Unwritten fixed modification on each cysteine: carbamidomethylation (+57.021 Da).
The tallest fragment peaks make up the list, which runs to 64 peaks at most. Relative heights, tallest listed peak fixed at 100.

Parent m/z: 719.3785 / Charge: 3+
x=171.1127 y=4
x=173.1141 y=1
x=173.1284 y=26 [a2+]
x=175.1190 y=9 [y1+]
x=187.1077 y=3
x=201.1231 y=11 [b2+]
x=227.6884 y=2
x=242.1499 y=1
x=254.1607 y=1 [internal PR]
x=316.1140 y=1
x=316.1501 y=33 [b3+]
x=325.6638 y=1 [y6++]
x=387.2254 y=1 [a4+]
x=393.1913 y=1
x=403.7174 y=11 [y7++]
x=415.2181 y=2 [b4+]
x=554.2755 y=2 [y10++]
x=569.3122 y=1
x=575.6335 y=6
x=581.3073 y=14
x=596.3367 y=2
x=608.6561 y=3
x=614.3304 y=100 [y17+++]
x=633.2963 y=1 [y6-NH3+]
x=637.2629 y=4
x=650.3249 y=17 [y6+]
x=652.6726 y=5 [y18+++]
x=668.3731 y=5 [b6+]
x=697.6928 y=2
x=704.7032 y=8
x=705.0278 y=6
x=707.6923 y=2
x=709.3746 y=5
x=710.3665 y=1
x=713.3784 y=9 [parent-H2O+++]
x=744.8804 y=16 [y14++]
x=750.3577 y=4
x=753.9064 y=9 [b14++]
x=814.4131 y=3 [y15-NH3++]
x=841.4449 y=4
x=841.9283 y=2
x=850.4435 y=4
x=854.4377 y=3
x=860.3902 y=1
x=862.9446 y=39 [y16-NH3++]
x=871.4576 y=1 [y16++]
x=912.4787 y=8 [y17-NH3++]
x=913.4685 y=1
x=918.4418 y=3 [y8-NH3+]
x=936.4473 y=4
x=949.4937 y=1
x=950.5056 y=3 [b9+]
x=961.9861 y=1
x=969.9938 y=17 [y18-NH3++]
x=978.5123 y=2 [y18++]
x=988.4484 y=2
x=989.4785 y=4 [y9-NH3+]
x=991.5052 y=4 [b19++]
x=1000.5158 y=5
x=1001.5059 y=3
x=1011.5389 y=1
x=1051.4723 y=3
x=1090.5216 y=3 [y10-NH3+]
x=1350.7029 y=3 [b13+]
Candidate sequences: {"SLDVPRPGQVTAERPSFSGR": "90%"}
Formula: C92H150N30O30
Monoisotopic mass: 2155.1134 Da
Precursor mass error: +0.1 ppm
Explained intensity: 77%
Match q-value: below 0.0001
Source protein: Lipoprotein (MXAN_2792, Q1D8L4)
Precursor neutral mass: 2155.114 Da

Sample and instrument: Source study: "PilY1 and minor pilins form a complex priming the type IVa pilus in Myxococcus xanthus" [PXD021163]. The sample was sourced from Myxococcus xanthus DK 1622. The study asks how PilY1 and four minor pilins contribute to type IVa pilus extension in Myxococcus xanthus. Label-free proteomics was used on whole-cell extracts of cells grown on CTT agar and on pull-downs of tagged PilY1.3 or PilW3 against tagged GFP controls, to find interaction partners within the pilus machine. Sample details: strain: DK1622 derivative. The digestion used trypsin. Instrument = Q Exactive.